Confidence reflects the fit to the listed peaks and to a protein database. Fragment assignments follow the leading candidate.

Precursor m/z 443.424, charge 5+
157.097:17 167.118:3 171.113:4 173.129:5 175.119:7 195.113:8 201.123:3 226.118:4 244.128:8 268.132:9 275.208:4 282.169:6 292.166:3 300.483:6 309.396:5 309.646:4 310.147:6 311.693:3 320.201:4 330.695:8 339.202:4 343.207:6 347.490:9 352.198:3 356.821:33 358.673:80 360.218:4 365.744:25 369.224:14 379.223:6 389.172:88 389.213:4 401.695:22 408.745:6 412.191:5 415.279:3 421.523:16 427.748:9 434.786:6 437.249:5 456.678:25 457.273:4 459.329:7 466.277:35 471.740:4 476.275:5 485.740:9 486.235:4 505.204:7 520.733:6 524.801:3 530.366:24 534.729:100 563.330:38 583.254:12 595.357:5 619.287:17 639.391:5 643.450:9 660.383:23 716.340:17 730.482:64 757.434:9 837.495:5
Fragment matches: 167.118 is int(PP-CO), 175.119 is y1+, 195.113 is int(PP), 282.169 is y5++, 292.166 is int(PPP), 310.147 is b4-NH3++, 330.695 is y6++, 352.198 is y3-NH3+, 356.821 is b8+++, 358.673 is b5-NH3++, 369.224 is y3+, 379.223 is y7++, 389.172 is b9+++, 389.213 is int(PPPP), 401.695 is b6-H3PO4++, 421.523 is b10+++, 427.748 is y8++, 466.277 is y4+, 476.275 is y9++, 485.740 is b8-H3PO4++, 486.235 is b8-H3PO4++ isotope, 524.801 is y10++, 534.729 is b8++, 563.330 is y5+, 583.254 is b9++, 619.287 is b4-NH3+, 660.383 is y6+, 716.340 is b5-NH3+, 757.434 is y7+
Shortlist:
* RRRS[Phospho]PS[Phospho]PAPPPPPPPPPPR - secure
Chemical formula: C93H151N31O28P2
Share of listed intensity explained: 65%
Bond coverage: 10 of 18
Protein's organism: Mus musculus
Observed mass: 2212.084 Da

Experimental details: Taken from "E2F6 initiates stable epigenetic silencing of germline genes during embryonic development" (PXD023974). organism=Mus musculus. Recorded for this sample: strain: E14TG2a embryonic stem cells; material: nuclear extract; genotype: 3xHA-E2F6 expressing; treatment: anti-HA immunoprecipitation. MS/MS acquired on Q Exactive Plus.